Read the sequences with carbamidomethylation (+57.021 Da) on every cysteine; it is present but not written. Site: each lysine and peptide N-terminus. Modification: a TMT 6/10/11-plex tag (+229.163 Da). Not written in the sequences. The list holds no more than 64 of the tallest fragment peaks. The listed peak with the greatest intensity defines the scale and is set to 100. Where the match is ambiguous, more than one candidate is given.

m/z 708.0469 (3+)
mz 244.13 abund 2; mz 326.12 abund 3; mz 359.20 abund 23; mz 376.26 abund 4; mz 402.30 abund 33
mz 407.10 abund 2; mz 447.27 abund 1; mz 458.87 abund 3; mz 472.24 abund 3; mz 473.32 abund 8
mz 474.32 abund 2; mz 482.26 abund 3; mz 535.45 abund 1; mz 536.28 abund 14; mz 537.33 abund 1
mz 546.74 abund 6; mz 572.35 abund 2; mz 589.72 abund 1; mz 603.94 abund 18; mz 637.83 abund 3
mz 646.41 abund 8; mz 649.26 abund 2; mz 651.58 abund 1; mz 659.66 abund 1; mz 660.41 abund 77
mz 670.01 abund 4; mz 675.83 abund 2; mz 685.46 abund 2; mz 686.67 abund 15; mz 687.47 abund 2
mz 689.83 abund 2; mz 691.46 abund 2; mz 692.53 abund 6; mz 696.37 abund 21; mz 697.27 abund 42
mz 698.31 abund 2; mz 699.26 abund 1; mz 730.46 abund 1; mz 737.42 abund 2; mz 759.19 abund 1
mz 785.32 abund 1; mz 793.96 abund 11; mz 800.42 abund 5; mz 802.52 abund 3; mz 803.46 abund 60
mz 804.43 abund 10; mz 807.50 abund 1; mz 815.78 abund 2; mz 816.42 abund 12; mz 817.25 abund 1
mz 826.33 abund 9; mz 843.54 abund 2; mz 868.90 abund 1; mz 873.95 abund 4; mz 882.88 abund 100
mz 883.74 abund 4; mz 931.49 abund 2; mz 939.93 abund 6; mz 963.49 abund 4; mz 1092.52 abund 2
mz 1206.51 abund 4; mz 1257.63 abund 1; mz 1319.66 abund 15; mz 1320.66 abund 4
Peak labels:
* 882.88 = y13(2+)
* 660.41 = b9(2+)
* 803.46 = y5
* 402.30 = y5(2+)
* 359.20 = y1-NH3
* 603.94 = b8(2+)
* 1319.66 = b9
* 536.28 = y2
* 793.96 = b12(2+)
* 804.43 = y5 13C
* 546.74 = b7(2+)
* 800.42 = b5
* 1206.51 = b8
* 1320.66 = b9 13C
* 376.26 = y1
* 963.49 = b6
* 482.26 = b6(2+)
* 458.87 = y6(2+)
* 1092.52 = b7
* 537.33 = y2 13C
Proposed sequence: QAEEIYENIPGLCK
Conf.: 99%
Could also be: nothing close
Modifications: only the fixed ones; Monoisotopic mass: 2121.1182 Da; Precursor mass error: +0.3 ppm; Bond coverage: 8 of 13; Protein: Ran-binding protein 6 (RANBP6, O60518); Taxon: Homo sapiens; Neutral mass: 2121.119 Da; Residues whose order the peaks leave open: A2-I5, P10-L12

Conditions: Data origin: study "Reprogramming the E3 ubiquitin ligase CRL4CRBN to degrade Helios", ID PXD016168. Sample organism: Homo sapiens. The sample: run type: fraction series; strain: Jurkat; material: cells; health: T-cell acute lymphoblastic leukemia cell line; time: 4 hours; tmt channels: vehicle (DMSO) x3, ALV1 1 µM, ALV2 1 µM; fraction: 6. Digestion protease: trypsin. Run on Orbitrap Fusion Lumos, fragmented with CID. Fragment m/z values are accurate only to about 0.5.